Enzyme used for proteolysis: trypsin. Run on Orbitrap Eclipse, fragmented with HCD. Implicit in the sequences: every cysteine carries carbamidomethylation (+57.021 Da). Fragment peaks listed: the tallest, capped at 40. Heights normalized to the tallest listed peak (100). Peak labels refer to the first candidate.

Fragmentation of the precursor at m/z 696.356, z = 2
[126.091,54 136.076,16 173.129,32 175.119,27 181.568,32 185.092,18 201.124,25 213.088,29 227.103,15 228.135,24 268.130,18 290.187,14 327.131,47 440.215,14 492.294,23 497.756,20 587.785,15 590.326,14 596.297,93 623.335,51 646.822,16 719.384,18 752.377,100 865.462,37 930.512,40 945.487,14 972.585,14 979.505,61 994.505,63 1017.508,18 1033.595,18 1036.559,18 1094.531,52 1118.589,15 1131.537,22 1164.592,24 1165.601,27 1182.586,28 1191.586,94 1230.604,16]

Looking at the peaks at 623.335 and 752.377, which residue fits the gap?
The match is glutamate (E): gap 129.042, residue mass 129.043.

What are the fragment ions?
y1: 175.119
y3: 492.294
y4: 623.335
y5: 752.377
y6: 865.462
y7: 979.505
y8: 1094.531
y9: 1191.586
y9(2+): 596.297
y10(2+): 646.822
b2: 201.124
y9-NH3(2+): 587.785
a2: 173.129
int(PD-CO): 185.092
int(PD): 213.088
int(NL): 228.135
int(PDN): 327.131
int(PDNL): 440.215
imm(K(ac)-NH3): 126.091

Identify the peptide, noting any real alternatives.
VTPDNLEMFK[Acetyl]R (near certain, 99%)

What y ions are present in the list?
y1, y3, y4, y5, y6, y7, y8, y9 and y10.